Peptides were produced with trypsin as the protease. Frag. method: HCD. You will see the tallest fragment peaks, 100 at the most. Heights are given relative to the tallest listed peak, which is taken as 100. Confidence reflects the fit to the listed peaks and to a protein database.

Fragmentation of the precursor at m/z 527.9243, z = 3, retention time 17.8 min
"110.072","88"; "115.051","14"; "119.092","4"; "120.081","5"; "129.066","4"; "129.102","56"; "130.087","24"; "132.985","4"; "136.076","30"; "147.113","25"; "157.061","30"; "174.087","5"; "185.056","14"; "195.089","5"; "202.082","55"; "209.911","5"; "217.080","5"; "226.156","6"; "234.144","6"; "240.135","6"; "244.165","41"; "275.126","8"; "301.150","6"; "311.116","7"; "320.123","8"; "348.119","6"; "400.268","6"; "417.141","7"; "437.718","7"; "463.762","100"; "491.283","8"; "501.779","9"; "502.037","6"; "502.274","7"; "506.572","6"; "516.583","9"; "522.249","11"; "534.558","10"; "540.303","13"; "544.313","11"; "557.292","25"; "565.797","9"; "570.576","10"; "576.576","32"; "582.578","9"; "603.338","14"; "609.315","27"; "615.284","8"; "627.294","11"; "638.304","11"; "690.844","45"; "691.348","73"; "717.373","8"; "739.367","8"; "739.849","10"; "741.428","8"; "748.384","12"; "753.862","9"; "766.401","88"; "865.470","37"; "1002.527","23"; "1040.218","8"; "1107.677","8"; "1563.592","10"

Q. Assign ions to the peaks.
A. 147.11 y1 +K | 603.34 y4 +YRH | 766.40 y5 +Y | 865.47 y6 +V | 1002.53 y7 +H | 565.80 y8++ +Q | 609.32 y9++ +S | 690.84 y10++ +Y | 202.08 b2 +SN | 129.10 y1-H2O | 130.09 y1-NH3 | 185.06 b2-NH3 | 348.12 b3-NH3 | 174.09 a2 | 522.25 precursor-NH3+++ | 110.07 imm H | 136.08 imm Y | 691.35 y10++ isotope

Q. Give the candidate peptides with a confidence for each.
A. SNYSQHVYYRHK - 99%